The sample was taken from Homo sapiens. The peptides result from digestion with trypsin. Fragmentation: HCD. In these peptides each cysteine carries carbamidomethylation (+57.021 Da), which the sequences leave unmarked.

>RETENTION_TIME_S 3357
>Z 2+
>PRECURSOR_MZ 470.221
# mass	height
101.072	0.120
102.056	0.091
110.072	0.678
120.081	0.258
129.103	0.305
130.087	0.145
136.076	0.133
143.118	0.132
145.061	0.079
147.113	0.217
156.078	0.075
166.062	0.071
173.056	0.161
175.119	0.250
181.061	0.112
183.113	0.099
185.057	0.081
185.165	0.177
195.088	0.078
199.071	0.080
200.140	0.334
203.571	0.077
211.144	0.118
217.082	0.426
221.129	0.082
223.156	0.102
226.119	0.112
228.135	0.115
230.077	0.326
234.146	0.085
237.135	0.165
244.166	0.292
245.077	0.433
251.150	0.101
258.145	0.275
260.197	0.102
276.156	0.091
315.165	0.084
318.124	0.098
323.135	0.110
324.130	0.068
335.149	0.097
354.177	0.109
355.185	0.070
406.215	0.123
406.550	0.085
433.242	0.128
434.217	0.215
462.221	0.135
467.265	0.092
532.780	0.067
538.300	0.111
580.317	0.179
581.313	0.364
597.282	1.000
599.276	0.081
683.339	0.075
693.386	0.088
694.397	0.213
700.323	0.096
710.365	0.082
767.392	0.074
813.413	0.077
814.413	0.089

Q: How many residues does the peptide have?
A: Number of residues: 8.

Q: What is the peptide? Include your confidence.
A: DGGIYVCR
Assignment confidence: firm, 99%
Next best: none in contention

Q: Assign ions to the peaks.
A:
| m/z | ion |
|---|---|
| 175.119 | y1 |
| 335.149 | y2 |
| 434.217 | y3 |
| 597.282 | y4 |
| 710.365 | y5 |
| 767.392 | y6 |
| 173.056 | b2 |
| 230.077 | b3 |
| 318.124 | y2-NH3 |
| 145.061 | a2 |
| 228.135 | internal GGI |
| 433.242 | internal GIYV |
| 136.076 | imm Y |

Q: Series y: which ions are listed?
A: y1, y2, y3, y4, y5 and y6.

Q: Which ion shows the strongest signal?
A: That's y4 at m/z 597.282, in other words the last 4 residues (YVCR), charge 1+.

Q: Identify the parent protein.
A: Myosin-binding protein C, cardiac-type (MYBPC3, Q14896), residues 1247 to 1254.

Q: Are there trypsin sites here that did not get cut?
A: Count: 0.